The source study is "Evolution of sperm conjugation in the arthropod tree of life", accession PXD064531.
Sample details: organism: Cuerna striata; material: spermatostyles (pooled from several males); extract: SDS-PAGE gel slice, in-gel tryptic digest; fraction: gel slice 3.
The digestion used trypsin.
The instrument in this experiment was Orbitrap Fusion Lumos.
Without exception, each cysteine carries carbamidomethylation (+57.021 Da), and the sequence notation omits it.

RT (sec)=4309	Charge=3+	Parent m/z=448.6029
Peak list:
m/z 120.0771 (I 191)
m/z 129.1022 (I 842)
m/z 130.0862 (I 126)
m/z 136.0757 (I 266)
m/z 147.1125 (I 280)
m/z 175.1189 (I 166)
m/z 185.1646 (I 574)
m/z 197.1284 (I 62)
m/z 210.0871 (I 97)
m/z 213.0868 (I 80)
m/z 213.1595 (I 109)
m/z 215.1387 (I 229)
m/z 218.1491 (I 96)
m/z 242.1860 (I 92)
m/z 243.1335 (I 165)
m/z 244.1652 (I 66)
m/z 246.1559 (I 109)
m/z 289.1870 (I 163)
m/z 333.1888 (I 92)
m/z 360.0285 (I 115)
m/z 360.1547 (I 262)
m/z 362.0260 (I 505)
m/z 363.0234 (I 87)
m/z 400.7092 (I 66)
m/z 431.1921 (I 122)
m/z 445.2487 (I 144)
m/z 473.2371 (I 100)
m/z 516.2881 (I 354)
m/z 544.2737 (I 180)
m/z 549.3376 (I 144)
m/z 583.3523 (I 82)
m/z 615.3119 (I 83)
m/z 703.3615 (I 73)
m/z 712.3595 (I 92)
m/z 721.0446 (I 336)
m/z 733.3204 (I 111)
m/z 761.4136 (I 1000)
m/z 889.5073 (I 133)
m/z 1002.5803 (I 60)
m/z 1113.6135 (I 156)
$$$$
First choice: VIELKPDFIAAK
Reliability: 99%
Elemental formula: C64H106N14O17 | Mass error: +0.6 ppm | Matched intensity: 54% | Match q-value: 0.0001 | Order not fixed by the main ion series: V1-I2, P6-D7, F8-I9
What each peak is: 147.11 [y(1)], 218.15 [y(2)], 289.19 [y(3)], 549.34 [y(5)], 761.41 [y(7)], 889.51 [y(8)], 1002.58 [y(9)], 213.16 [b(2)], 129.10 [y(1)-H2O], 130.09 [y(1)-NH3], 1113.61 [y(10)-H2O], 185.16 [a(2)], 360.15 [int. PDF], 473.24 [int. PDFI], 544.27 [int. PDFIA], 615.31 [int. PDFIAA]